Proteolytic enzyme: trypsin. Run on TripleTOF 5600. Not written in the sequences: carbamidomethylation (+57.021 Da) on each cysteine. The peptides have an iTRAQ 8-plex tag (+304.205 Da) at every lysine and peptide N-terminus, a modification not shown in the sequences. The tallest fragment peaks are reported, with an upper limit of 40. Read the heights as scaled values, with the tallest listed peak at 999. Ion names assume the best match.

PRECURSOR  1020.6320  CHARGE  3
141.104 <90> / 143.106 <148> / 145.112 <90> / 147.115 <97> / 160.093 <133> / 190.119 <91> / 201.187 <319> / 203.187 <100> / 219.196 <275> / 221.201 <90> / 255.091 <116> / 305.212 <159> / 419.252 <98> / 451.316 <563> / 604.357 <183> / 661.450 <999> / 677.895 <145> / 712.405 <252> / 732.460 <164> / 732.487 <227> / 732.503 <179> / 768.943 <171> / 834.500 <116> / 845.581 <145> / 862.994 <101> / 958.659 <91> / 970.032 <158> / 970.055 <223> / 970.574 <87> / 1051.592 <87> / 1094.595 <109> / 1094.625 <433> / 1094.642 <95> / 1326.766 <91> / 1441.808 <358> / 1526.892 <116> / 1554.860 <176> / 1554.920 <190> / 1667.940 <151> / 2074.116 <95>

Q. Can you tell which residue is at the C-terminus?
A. Lysine, written K.

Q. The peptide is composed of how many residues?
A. Length: 19 residues.

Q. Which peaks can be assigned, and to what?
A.
y3 661.450
y1 451.316
b7 1441.808
b7-H2O 2+ 712.405
y4 732.487
b12 2+ 970.055
b8 1554.920
b5 2+ 604.357
b8-H2O 2+ 768.943
cleaved tag 305.212
b6 2+ 677.895
y5 845.581
b9 2+ 834.500
b1 419.252
b4 1094.642
y6 958.659
b13 2+ 1051.592

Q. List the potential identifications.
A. NKQDLFSLLGVDYIIAPLK
Confidence: 99%
Other possibilities: none found

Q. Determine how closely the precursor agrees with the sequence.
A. Error +17.7 ppm vs. calculated m/z 1020.6139.